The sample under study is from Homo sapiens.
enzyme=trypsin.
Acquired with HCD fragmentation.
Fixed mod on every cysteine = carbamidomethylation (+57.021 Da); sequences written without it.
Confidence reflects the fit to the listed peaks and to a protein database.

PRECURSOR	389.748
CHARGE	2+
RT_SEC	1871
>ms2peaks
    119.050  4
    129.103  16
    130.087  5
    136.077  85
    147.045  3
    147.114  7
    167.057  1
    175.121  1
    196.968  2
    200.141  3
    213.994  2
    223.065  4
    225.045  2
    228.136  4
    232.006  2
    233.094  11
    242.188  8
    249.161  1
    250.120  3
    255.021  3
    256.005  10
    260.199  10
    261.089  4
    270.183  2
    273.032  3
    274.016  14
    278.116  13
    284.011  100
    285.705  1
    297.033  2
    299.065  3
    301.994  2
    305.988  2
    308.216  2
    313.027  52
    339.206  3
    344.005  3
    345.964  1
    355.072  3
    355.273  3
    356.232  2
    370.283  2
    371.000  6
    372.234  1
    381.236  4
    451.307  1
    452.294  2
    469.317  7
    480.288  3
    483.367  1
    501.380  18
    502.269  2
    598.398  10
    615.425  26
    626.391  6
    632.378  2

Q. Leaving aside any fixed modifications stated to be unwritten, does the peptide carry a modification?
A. No.

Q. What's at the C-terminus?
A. Lysine, i.e. K.

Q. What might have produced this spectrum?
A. YNIKLK [90%]

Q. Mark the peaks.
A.
mz,ion
147.11,y1 +K
260.20,y2 +L
501.38,y4 +IK
615.43,y5 +N
308.22,y5^2
278.12,b2 +YN
632.38,b5 +IKL
129.10,y1-H2O
130.09,y1-NH3
242.19,y2-H2O
370.28,y3-H2O
483.37,y4-H2O
598.40,y5-NH3
261.09,b2-NH3
502.27,b4-NH3
250.12,a2
381.24,precursor-NH3^2
355.27,internal IKL
356.23,internal NIK
469.32,internal NIKL
136.08,imm Y

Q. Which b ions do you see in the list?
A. b2 and b5.